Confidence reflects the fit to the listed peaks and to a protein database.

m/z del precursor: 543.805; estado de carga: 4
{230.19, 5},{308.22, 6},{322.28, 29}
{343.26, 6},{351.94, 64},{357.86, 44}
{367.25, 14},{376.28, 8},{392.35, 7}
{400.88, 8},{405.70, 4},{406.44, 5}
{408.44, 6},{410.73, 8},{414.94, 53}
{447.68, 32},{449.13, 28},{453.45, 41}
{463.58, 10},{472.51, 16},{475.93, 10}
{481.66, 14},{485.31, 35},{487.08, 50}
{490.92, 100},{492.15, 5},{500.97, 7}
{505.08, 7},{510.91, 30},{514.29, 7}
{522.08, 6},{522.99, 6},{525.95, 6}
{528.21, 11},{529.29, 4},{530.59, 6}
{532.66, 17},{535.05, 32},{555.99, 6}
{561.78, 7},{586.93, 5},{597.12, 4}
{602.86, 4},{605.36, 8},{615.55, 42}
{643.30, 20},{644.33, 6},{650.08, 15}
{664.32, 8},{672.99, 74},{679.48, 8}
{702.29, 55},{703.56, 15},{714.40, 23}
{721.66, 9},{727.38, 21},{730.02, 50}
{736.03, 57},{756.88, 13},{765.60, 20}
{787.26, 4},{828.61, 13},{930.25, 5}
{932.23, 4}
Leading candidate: [+229.1629]-HFEANN[+0.9840]GK[+229.1629]LPDNK[+229.1629]
Chance of being right: 0.95
PTMs: a TMT 6/10/11-plex tag on the N-terminus, deamidation on N6, a TMT 6/10/11-plex tag on K8 and a TMT 6/10/11-plex tag on K13
Monoisotopic mass: 2171.1944 Da
Bonds covered: 11 of 12
Protein: Leucine--tRNA ligase, cytoplasmic (LARS1, Q9P2J5)
Residues: 958-970
Species: Homo sapiens
Precursor neutral mass: 2171.191 Da
Residues the ladder does not order: D11-N12
What each peak is: 322.28: b3²⁺, 351.94: y4²⁺, 357.86: b4²⁺, 367.25: b1, 376.28: y1, 414.94: b5²⁺, 449.13: y8³⁺, 453.45: b8³⁺, 472.51: b6²⁺, 487.08: y9³⁺, 490.92: b9³⁺, 500.97: b7²⁺, 510.91: y10³⁺, 514.29: b2, 586.93: y6²⁺, 605.36: y3, 615.55: y7²⁺, 643.30: b3, 644.33: b3 iso1, 672.99: y8²⁺, 679.48: b8²⁺, 702.29: y4, 714.40: b4, 727.38: b9-NH3²⁺ or b9-H2O²⁺, 730.02: y9²⁺, 736.03: b9²⁺, 765.60: y10²⁺, 828.61: b5

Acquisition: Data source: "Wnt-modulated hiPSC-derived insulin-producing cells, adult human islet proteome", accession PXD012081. Material from Homo sapiens was analysed. Experimental condition: run type: fraction series; material: hiPSC-derived pancreatic endocrine cells and adult pancreatic islets (mixed in TMT pool); extract: basic pH reversed-phase peptide fraction. Digestion was done with trypsin. Instrument = Orbitrap Fusion; fragmentation = CID. Fragment masses are of low resolution, good to about 0.5 m/z.